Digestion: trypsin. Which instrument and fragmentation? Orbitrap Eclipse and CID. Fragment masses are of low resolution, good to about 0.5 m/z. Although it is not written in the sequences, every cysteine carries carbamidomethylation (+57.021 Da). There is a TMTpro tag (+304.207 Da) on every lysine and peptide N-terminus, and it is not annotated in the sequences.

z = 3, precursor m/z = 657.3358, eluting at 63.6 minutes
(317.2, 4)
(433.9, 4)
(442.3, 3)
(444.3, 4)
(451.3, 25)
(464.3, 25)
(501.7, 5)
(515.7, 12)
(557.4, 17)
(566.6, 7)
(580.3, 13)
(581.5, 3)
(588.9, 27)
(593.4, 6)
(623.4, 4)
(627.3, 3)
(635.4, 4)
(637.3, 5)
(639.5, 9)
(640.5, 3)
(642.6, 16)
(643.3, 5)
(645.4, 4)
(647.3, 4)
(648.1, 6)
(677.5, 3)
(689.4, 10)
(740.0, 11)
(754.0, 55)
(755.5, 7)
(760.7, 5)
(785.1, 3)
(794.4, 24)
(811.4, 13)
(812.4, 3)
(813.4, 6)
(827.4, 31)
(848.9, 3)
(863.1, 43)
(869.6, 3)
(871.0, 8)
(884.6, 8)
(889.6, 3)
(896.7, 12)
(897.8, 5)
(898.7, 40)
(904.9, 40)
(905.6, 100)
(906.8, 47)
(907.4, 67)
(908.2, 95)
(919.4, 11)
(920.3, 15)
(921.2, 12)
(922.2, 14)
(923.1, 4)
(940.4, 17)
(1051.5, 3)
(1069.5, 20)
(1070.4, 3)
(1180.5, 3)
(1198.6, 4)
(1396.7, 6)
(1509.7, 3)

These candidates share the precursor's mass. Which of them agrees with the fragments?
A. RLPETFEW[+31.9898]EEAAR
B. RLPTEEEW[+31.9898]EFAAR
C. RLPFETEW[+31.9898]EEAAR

Select B (RLPTEEEW[+31.9898]EFAAR). Tally of matched b and y ions: 11 for A, 18 for B and 9 for C.

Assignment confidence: 0.90
Peak assignments:
y3 317.2
y4 464.3
y5 593.4
y6 811.4
y7 940.4
y8 1069.5
y9 1198.6
y11 1396.7
y12 1509.7
b5++ 451.3
b6++ 515.7
b7++ 580.3
b8++ 689.4
b9++ 754.0
b10++ 827.4
b11++ 863.1
b12++ 898.7
y6-NH3 794.4
y8-H2O 1051.5
y9-H2O 1180.5
b2-NH3 557.4
b5-NH3 884.6
b12-H2O++ 889.6
y6 13C 812.4
y8 13C 1070.4